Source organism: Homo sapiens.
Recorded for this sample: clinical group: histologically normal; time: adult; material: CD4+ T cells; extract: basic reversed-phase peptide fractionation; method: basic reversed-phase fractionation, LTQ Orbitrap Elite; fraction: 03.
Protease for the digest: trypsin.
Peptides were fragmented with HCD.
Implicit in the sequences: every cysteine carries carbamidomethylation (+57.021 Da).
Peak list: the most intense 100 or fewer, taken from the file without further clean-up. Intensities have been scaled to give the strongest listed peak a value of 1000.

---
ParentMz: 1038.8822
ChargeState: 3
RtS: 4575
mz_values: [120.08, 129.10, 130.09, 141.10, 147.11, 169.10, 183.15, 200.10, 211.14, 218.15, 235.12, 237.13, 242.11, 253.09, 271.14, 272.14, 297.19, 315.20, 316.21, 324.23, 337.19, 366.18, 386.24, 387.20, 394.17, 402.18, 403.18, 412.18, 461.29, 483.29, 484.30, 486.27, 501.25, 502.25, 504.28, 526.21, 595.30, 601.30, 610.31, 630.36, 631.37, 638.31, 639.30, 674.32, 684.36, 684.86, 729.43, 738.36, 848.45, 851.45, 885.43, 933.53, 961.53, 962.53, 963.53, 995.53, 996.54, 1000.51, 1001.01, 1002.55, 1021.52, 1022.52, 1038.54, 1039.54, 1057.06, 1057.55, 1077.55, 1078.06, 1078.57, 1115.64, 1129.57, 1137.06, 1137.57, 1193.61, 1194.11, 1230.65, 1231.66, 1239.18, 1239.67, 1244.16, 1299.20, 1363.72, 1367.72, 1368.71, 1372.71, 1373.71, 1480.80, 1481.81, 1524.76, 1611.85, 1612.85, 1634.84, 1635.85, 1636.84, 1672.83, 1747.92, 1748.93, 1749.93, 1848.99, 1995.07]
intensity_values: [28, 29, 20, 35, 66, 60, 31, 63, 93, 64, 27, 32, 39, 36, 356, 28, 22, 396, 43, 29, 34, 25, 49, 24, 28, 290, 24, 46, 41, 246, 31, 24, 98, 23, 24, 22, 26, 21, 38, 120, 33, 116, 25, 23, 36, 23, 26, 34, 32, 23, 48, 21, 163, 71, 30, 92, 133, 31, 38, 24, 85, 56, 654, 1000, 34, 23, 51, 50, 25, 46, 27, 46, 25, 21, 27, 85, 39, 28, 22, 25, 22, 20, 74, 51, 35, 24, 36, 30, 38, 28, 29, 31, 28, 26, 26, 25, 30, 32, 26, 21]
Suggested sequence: [Carbamyl]-GVAMVHPLLPGSSTIMIHDLCLVFPAPAK (confidence 0.99)
PTMs: carbamylation on the N-terminus
Chemical formula: C141H228N36O37S3
Calculated mass: 3113.6228 Da
Precursor mass error: +0.6 ppm
Bonds covered: 21 of 28
Source protein: Nuclear pore membrane glycoprotein 210 (NUP210, Q8TEM1)
Protein's organism: Homo sapiens
Precursor neutral mass: 3113.625 Da
Residues the ladder does not order: G1-V2, P7-L8, P10-I15
Fragment annotation:
120.08  immonium F
129.10  y1-H2O
130.09  y1-NH3
141.10  int(PA-CO)
147.11  y1
169.10  int(PA)
183.15  int(PL-CO)
200.10  b2
211.14  int(PL)
218.15  y2
235.12  int(HP)
237.13  int(VH)
242.11  int(PGS)
253.09  int(HD)
271.14  b3
272.14  b3 iso1
297.19  y3-H2O
315.20  y3
316.21  y3 iso1
324.23  int(PLL)
337.19  int(PAPA)
366.18  int(IHD)
386.24  y4
387.20  int(LCL)
402.18  b4
403.18  b4 iso1
461.29  int(HPLL)
483.29  y5
484.30  y5 iso1
486.27  int(LCLV)
501.25  b5
502.25  b5 iso1
526.21  int(HDLC)
610.31  a6
630.36  y6
631.37  y6 iso1
638.31  b6
684.36  y12(2+)
684.86  y12(2+) iso1
729.43  y7
848.45  b8
933.53  a9
961.53  b9
962.53  b9 iso1
963.53  b9 iso2
1000.51  b19(2+)
1001.01  b19(2+) iso1
1002.55  y9
1057.06  b20(2+)
1057.55  b20(2+) iso1
1077.55  y20(2+)
1078.06  y20(2+) iso1
1078.57  y20(2+) iso2
1115.64  y10
1137.06  b21(2+)
1137.57  b21(2+) iso1
1193.61  b22(2+)
1194.11  b22(2+) iso1
1230.65  y11
1231.66  y11 iso1
1239.18  y23(2+)
1239.67  y23(2+) iso1
1367.72  y12
1368.71  y12 iso1
1372.71  b14-H2O
1373.71  b14-H2O iso1
1480.80  y13
1481.81  y13 iso1
1611.85  y14
1612.85  y14 iso1
1634.84  b16
1635.85  b16 iso1
1747.92  b17